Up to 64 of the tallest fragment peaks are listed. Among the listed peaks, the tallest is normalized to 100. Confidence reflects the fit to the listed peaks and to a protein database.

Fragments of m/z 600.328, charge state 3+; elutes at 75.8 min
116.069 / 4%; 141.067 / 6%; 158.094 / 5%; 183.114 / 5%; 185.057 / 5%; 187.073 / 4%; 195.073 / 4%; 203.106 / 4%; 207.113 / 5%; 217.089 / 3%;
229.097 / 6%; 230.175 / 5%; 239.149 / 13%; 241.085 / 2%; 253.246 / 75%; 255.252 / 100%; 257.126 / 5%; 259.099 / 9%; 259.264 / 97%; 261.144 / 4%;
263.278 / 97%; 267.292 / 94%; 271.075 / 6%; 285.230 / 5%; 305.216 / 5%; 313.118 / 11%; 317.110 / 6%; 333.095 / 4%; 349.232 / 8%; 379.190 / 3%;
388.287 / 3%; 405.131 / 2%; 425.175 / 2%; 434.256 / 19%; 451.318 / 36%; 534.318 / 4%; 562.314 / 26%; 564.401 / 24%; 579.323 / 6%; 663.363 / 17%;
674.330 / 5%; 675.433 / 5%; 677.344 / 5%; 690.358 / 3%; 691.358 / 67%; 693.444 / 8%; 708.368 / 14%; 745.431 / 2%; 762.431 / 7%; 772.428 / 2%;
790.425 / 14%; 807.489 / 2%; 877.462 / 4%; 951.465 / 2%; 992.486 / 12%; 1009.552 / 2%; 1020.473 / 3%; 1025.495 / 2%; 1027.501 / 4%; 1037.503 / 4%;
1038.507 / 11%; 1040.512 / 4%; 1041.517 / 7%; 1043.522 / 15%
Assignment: (tmtpro)-EQEVSDNELK(tmtpro)
P(correct): 99%
Other possibilities: nothing close
Formula: C64[13C]14H129N15[15N]4O28; Intensity explained: 28%; Cleavages seen: 9 of 9; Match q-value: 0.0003; Protein match: Clusterin (Clu, G3HNJ3); Residues: 22-31; Species: Cricetulus griseus; Measured neutral mass: 1797.962 Da; Peptide ends: one end was not made by the enzyme; Order not shown by the fragments: none
Peaks accounted for: [(305.216, "intact tag"), (317.110, "internal SDN"), (434.256, "b1+"), (451.318, "y1+"), (534.318, "a2+"), (562.314, "b2+"), (564.401, "y2+"), (663.363, "a3+"), (674.330, "b3-NH3+"), (675.433, "y3-H2O+"), (691.358, "b3+"), (693.444, "y3+"), (762.431, "a4+"), (790.425, "b4+"), (807.489, "y4+"), (877.462, "b5+"), (992.486, "b6+"), (1009.552, "y6+")]

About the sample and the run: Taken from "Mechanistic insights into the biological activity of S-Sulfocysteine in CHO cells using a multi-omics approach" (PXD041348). The sample was sourced from Cricetulus griseus. Conditions of this sample: run type: fraction series; strain: CHO-K1 GS; material: cells; extract: tryptic peptides, high pH reversed-phase fraction; fraction: fraction 1. Digestion of the proteins employed trypsin. The instrument used was timsTOF Pro.